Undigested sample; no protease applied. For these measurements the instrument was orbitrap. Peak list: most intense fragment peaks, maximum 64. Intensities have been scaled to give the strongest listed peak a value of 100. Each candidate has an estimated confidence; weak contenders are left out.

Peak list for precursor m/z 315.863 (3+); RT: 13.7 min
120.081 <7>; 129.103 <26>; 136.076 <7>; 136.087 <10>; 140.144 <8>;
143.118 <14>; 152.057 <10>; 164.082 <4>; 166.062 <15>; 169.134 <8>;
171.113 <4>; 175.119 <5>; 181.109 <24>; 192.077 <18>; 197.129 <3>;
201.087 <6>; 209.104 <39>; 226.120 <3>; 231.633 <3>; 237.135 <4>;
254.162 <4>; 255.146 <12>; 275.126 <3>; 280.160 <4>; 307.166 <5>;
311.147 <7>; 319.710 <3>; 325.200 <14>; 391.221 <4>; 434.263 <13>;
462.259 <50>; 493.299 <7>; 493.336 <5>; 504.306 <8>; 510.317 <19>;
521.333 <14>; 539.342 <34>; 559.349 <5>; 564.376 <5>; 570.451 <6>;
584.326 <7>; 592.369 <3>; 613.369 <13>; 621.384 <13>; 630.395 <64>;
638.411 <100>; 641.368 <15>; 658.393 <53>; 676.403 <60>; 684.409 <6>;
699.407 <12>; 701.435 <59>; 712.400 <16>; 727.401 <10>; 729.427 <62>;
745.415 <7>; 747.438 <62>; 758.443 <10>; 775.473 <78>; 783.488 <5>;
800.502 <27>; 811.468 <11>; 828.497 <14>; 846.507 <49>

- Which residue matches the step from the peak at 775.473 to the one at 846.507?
  The separation is 71.034, consistent with alanine (A) at residue mass 71.037.

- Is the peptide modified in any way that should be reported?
  None to report.

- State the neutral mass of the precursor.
  Subtract 1.00728 from the m/z and multiply the result by 3: 944.567 Da.

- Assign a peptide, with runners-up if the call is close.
  VAHKRVHV
Reliability: confident, 99%

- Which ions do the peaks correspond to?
  y5 at 638.41, y6 at 775.47, y7 at 846.51, a7 at 800.50, y4 at 510.32, a2 at 143.12, internal HKRV at 521.33, b7 at 828.50, y5-NH3 at 621.38, y2 at 255.15, b7-NH3 at 811.47, y6-NH3 at 758.44, internal AHKR at 493.30, a5 at 564.38, y2-H2O at 237.14, b2 at 171.11, b5 at 592.37, y5++ at 319.71

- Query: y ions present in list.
  y2, y4, y5, y6 and y7.